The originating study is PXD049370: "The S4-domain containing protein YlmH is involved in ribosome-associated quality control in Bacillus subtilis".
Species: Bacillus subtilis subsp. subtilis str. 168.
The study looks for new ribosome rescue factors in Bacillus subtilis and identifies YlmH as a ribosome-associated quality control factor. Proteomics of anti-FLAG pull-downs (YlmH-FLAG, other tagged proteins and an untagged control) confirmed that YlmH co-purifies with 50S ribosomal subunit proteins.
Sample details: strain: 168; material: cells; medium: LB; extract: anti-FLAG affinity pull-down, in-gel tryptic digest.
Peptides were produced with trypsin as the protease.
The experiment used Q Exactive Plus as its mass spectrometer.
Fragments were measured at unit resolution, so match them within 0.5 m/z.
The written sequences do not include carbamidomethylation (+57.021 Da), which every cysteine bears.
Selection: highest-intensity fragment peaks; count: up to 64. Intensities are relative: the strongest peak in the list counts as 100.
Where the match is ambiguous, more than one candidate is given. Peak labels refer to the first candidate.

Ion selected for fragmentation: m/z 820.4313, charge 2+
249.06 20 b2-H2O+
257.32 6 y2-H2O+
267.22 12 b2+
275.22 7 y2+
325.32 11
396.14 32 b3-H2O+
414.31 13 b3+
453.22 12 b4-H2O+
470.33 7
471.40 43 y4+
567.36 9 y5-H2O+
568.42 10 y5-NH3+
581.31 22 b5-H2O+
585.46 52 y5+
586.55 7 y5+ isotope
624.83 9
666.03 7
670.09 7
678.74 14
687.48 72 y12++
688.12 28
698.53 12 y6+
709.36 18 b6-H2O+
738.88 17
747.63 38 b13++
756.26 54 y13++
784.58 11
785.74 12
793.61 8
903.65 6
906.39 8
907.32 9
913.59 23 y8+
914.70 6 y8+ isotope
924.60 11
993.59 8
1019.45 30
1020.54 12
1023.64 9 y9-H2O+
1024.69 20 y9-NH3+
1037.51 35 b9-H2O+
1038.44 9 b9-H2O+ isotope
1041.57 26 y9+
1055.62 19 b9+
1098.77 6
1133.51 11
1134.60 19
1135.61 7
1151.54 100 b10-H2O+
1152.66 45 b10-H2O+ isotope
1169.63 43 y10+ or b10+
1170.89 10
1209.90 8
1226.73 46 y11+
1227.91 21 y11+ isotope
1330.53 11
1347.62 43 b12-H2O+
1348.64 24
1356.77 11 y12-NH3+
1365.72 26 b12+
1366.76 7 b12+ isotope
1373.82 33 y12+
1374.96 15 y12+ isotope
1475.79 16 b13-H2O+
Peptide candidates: {"EHFGQQNTINPVKK": "99%"}
Formula: C72H114N22O22; Mass error: +0.1 ppm; Cleavages seen: 10 of 13; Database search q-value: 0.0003; Source protein: SPbeta prophage-derived uncharacterized protein YopQ (yopQ, O34448); Protein positions: 269-282; Order taken from the database: G4-Q5, N7-T8, P11-V12